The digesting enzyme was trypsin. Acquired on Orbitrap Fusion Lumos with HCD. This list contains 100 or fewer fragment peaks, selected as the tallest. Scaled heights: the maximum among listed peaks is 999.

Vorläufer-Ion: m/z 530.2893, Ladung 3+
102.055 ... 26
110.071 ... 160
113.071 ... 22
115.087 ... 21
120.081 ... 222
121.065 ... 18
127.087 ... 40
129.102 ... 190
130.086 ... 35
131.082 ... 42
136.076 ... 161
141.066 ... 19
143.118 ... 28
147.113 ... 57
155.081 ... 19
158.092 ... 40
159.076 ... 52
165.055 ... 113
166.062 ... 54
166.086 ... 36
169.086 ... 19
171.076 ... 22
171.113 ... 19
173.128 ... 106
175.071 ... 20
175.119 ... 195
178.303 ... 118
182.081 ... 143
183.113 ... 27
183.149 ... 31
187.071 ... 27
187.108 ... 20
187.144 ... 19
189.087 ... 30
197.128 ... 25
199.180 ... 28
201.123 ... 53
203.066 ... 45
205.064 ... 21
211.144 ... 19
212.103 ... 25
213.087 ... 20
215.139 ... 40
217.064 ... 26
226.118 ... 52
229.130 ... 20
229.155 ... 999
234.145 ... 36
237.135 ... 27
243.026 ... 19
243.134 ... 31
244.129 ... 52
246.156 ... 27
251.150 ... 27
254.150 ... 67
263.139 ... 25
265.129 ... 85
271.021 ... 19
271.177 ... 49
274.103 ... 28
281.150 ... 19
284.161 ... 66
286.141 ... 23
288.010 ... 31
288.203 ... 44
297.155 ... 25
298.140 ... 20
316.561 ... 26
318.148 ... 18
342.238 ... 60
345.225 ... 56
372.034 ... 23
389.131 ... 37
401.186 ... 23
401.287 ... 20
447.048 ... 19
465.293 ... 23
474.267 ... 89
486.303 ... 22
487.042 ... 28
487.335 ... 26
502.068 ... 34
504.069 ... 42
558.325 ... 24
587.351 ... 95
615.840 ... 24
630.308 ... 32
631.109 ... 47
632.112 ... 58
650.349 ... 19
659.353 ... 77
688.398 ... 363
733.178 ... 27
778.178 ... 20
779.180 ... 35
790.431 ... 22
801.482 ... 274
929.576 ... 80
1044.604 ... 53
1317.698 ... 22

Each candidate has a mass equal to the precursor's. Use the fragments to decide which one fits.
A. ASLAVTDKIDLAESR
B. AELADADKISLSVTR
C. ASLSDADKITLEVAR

ASLSDADKITLEVAR, labeled C.

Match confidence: 99%
Matched peaks: 175.119 = y1, 246.156 = y2, 345.225 = y3, 474.267 = y4, 587.351 = y5, 688.398 = y6, 801.482 = y7, 929.576 = y8, 465.293 = y8^2, 1044.604 = y9, 558.325 = y10^2, 615.840 = y11^2, 1317.698 = y12, 659.353 = y12^2, 159.076 = b2, 158.092 = y1-17, 229.130 = y2-17, 650.349 = y12-18^2, 141.066 = b2-18, 254.150 = b3-18, 131.082 = a2, 274.103 = internal-SDA, 389.131 = internal-SDAD, 102.055 = immonium E